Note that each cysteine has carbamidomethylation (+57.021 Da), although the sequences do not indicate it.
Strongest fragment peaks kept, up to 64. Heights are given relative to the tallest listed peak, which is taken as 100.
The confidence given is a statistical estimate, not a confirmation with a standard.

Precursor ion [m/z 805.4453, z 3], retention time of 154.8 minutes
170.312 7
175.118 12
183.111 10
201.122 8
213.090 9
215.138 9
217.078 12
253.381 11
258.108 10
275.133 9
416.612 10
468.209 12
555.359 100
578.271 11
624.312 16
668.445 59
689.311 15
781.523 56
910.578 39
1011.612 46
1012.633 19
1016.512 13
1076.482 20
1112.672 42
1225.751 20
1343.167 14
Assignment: TDEQEVINFLLTTEIIPLGLR
Confidence: 99%
Next best: none found
Modified residues: none | Elemental formula: C109H180N26O35 | Mass error: +1.5 ppm | Backbone bonds with an ion: 10 of 20 | Organism: Mytilus edulis
Fragment matches:
175.118  y1
215.138  LT internal
217.078  b2
258.108  EQ internal
555.359  y5
668.445  y6
781.523  y7
910.578  y8
1011.612  y9
1076.482  b9
1112.672  y10
1225.751  y11

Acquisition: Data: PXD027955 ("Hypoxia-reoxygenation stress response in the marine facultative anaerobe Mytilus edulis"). The sample under study is from Mytilus edulis. Recorded for this sample: material: digestive gland mitochondria; extract: phosphoprotein enrichment; treatment: normoxic control. Proteins were subjected to digestion with trypsin. Acquired on Q Exactive.